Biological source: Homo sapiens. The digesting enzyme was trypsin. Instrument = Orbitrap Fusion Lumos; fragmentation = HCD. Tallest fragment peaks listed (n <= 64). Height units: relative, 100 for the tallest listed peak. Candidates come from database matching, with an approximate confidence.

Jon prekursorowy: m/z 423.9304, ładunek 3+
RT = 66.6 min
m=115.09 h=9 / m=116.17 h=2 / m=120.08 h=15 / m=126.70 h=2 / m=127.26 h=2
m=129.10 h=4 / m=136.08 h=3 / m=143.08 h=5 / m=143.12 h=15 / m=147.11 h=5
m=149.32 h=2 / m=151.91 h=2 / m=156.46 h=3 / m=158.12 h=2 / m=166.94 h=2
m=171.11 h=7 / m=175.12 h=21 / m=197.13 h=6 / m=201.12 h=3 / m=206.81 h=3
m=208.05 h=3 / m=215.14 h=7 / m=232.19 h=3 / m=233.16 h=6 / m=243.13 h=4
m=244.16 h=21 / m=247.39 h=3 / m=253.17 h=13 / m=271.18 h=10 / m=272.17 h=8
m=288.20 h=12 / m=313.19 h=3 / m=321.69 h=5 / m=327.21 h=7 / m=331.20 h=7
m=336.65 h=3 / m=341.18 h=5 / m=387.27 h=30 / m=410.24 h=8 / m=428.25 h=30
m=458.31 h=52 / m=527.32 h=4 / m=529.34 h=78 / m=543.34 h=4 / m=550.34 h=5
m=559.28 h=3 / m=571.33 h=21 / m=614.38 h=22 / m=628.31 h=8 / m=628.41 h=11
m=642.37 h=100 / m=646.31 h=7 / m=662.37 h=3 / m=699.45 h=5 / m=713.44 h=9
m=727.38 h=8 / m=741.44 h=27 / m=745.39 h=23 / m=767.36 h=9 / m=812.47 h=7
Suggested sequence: ALLC[Carbamidomethyl]LAVAALVR
Est. probability: 90%
Lower-ranked matches: ALLC[Carbamidomethyl]LAVAAVLR (prob. 5%)
The order of two neighbouring residues is in doubt.
Chemical formula: C57H104N16O14S; Matched intensity: 57%; Cleavages seen: 6 of 11; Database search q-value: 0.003; Organism: Homo sapiens; Residues whose order the peaks leave open: A1-L5, L10-V11
Ion assignments for the leading candidate:
m=115.09 h=9 "int AA-28" / m=116.17 h=2 "unknown" / m=120.08 h=15 "unknown" / m=126.70 h=2 "unknown" / m=127.26 h=2 "unknown"
m=129.10 h=4 "unknown" / m=136.08 h=3 "unknown" / m=143.08 h=5 "int AA" / m=143.12 h=15 "int AV-28" / m=147.11 h=5 "unknown"
m=149.32 h=2 "unknown" / m=151.91 h=2 "unknown" / m=156.46 h=3 "unknown" / m=158.12 h=2 "unknown" / m=166.94 h=2 "unknown"
m=171.11 h=7 "int AV" / m=175.12 h=21 "y1" / m=197.13 h=6 "unknown" / m=201.12 h=3 "unknown" / m=206.81 h=3 "unknown"
m=208.05 h=3 "unknown" / m=215.14 h=7 "unknown" / m=232.19 h=3 "unknown" / m=233.16 h=6 "unknown" / m=243.13 h=4 "unknown"
m=244.16 h=21 "unknown" / m=247.39 h=3 "unknown" / m=253.17 h=13 "unknown" / m=271.18 h=10 "unknown" / m=272.17 h=8 "unknown"
m=288.20 h=12 "unknown" / m=313.19 h=3 "int AVAA" / m=321.69 h=5 "unknown" / m=327.21 h=7 "unknown" / m=331.20 h=7 "unknown"
m=336.65 h=3 "unknown" / m=341.18 h=5 "unknown" / m=387.27 h=30 "y3" / m=410.24 h=8 "unknown" / m=428.25 h=30 "unknown"
m=458.31 h=52 "y4" / m=527.32 h=4 "unknown" / m=529.34 h=78 "y5" / m=543.34 h=4 "unknown" / m=550.34 h=5 "unknown"
m=559.28 h=3 "unknown" / m=571.33 h=21 "b5" / m=614.38 h=22 "unknown" / m=628.31 h=8 "unknown" / m=628.41 h=11 "y6"
m=642.37 h=100 "b6" / m=646.31 h=7 "unknown" / m=662.37 h=3 "unknown" / m=699.45 h=5 "y7" / m=713.44 h=9 "a7"
m=727.38 h=8 "unknown" / m=741.44 h=27 "b7" / m=745.39 h=23 "unknown" / m=767.36 h=9 "unknown" / m=812.47 h=7 "b8"